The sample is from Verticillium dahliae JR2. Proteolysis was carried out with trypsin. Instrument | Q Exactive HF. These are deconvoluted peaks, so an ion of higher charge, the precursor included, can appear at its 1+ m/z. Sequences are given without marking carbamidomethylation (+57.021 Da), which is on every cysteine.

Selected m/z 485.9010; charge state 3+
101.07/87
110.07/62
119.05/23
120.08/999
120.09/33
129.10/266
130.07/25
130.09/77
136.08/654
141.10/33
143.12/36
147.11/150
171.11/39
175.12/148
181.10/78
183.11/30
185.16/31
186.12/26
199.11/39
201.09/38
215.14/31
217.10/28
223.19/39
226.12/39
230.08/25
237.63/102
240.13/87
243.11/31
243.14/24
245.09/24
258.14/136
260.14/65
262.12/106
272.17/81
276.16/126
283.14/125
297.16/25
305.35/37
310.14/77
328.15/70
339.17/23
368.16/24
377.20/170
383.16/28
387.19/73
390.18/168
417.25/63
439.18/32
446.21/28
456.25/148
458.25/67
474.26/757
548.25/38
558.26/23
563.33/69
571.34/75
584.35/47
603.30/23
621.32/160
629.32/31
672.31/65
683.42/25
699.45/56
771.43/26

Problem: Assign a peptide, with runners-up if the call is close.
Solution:
1. FNQPANYFPTEK (99%)

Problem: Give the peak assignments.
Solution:
101.07: Q immonium
120.08: F immonium
129.10: y1-H2O
130.09: y1-NH3
136.08: Y immonium
147.11: y1
171.11: int(PT-CO)
181.10: int(PT-H2O)
199.11: int(PT)
226.12: int(QP)
237.63: y4^2
243.11: int(NQ)
245.09: b2-NH3
258.14: y2-H2O
262.12: b2
276.16: y2
283.14: int(PAN)
297.16: int(QPA)
310.14: int(PTE-H2O)
328.15: int(PTE)
377.20: y3
390.18: b3
446.21: int(PANY)
456.25: y4-H2O
474.26: y4
558.26: b5
621.32: y5
672.31: b6

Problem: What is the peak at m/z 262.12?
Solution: m/z 262.12 corresponds to b2, i.e. the first 2 residues (FN), charge 1+.

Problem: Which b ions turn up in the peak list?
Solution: b2, b3, b5 and b6.

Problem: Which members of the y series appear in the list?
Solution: y1, y2, y3, y4 and y5.

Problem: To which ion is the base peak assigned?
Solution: Peak at m/z 120.08, assigned F immonium: the immonium ion of phenylalanine.